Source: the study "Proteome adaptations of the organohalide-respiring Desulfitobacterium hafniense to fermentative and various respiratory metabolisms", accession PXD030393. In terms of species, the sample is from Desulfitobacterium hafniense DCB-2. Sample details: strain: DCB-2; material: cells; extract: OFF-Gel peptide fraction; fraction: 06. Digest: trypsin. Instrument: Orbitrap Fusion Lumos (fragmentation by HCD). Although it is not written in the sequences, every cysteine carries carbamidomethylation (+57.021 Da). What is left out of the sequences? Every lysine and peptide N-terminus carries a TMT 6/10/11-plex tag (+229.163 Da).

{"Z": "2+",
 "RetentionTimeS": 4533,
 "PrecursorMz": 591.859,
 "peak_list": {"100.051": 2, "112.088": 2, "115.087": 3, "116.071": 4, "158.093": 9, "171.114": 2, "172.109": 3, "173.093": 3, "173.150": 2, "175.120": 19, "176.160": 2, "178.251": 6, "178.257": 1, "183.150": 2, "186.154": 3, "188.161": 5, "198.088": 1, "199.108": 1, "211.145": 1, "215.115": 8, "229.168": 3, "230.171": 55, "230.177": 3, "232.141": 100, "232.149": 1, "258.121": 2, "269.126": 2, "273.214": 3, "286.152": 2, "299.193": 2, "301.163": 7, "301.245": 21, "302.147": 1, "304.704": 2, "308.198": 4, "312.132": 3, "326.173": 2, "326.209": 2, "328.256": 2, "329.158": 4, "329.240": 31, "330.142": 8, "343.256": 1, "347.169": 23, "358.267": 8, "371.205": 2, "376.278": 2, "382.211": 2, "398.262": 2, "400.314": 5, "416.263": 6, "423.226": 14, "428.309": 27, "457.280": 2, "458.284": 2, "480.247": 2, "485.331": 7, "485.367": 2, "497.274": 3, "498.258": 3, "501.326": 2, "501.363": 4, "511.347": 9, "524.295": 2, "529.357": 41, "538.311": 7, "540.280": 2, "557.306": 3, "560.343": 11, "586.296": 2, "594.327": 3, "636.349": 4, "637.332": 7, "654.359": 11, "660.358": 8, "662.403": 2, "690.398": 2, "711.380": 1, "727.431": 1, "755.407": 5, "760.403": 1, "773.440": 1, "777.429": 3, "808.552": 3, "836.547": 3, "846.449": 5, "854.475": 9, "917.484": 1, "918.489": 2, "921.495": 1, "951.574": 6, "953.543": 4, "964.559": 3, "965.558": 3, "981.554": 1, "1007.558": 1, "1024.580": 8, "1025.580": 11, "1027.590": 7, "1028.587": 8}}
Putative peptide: VVTPPLN[Deamidated]GR, 0.99
Mods: deamidation on N7
Molecular formula: C50[13C]4H92N13[15N]O15
Calculated monoisotopic mass: 1181.6971 Da
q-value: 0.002
Protein's organism: Desulfitobacterium hafniense
Order not shown by the fragments: P5-L6
Annotation:
232.141	y2
230.171	intact tag
529.357	b3
329.240	b1
428.309	b2
347.169	y3
301.245	a1
175.120	y1
423.226	int. PPLN[Deamidated]
654.359	y6
511.347	b3-H2O
854.475	y8
158.093	y1-NH3
215.115	y2-NH3
330.142	y3-NH3
637.332	y6-NH3
951.574	b7
400.314	a2
755.407	y7
501.363	a3
308.198	int. PPL
329.158	y3-H2O
836.547	b6
808.552	a6
557.306	y5
183.150	int. PL-CO
540.280	y5-NH3
326.173	int. PLN[Deamidated]
112.088	imm(R-NH3)
480.247	int. PPLN[Deamidated]G
171.114	int. TP-CO
199.108	int. TP
211.145	int. PL